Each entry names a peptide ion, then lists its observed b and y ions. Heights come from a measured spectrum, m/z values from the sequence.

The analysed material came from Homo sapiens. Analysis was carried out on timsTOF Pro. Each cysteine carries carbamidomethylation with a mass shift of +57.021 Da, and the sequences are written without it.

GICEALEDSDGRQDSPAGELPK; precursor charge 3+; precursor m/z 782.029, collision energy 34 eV
331.143,78.8 (b3)
460.186,87.6 (b4)
486.292,59.1 (y4)
531.223,67.1 (b5)
614.351,100.0 (y6)
644.307,38.7 (b6)
685.339,58.4 (y13(2+))
711.404,39.4 (y7)
728.855,62.1 (y14(2+))
773.350,76.7 (b7)
773.826,78.1 (b14(2+))
786.368,94.9 (y15(2+))
798.436,78.8 (y8)
850.890,89.1 (y16(2+))
888.377,36.5 (b8)
907.432,75.9 (y17(2+))
913.463,61.3 (y9)
942.950,51.1 (y18(2+))
1007.472,89.1 (y19(2+))
1087.487,62.1 (y20(2+))
1090.436,46.7 (b10)
1431.617,69.3 (b13)

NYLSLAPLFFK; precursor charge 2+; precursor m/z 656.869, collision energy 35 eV
294.181,19.1 (y2)
391.198,100.0 (b3)
441.250,25.3 (y3)
478.230,23.8 (b4)
554.334,24.5 (y4)
591.314,18.6 (b5)
651.386,77.2 (y5)
722.424,31.0 (y6)
759.404,19.6 (b7)
835.508,23.3 (y7)
922.540,65.1 (y8)
1035.624,74.4 (y9)

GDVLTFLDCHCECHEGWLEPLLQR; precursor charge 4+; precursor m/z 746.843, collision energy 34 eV
272.124,42.3 (b3)
303.178,70.4 (y2)
313.703,74.7 (y5(2+))
529.346,40.8 (y4)
626.398,38.0 (y5)
689.367,13.4 (y11(2+))
746.408,21.8 (b7)
755.441,100.0 (y6)
769.383,66.2 (y12(2+))
868.525,67.6 (y7)
982.449,47.9 (y15(2+))
1054.604,28.9 (y8)
1058.919,60.5 (b17(2+))
1111.626,65.5 (y9)
1119.978,38.7 (y17(2+))
1176.520,52.8 (y18(2+))
1240.668,16.9 (y10)
1250.054,62.0 (y19(2+))

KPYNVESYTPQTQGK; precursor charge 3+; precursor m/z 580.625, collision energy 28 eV
541.761,100.0 (b9(2+))
602.330,56.8 (b5)
658.352,93.9 (y6)
731.372,41.7 (b6)
759.400,61.4 (y7)
818.404,63.6 (b7)
981.468,23.5 (b8)
1009.495,67.4 (y9)
1082.515,75.8 (b9)

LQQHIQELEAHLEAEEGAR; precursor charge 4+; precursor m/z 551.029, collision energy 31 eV
303.178,25.1 (y3)
370.208,25.6 (b3)
432.220,19.5 (y4)
439.230,29.0 (b7(2+))
506.246,51.6 (y9(2+))
507.267,46.4 (b4)
541.765,30.0 (y10(2+))
560.293,49.7 (b9(2+))
561.263,23.6 (y5)
606.286,30.8 (y11(2+))
620.352,22.8 (b5)
632.300,42.0 (y6)
662.828,18.7 (y12(2+))
664.341,21.0 (b11(2+))
727.350,9.5 (y13(2+))
761.342,100.0 (y7)
785.405,30.0 (b13(2+))
791.379,31.3 (y14(2+))
847.921,33.6 (y15(2+))
874.427,55.9 (y8)
877.453,21.0 (b7)
885.444,10.8 (b15(2+))
916.450,29.7 (y16(2+))
978.477,13.1 (b17(2+))
990.537,14.1 (b8)
1011.485,22.0 (y9)
1082.522,28.7 (y10)
1190.616,18.2 (b10)
1211.565,59.5 (y11)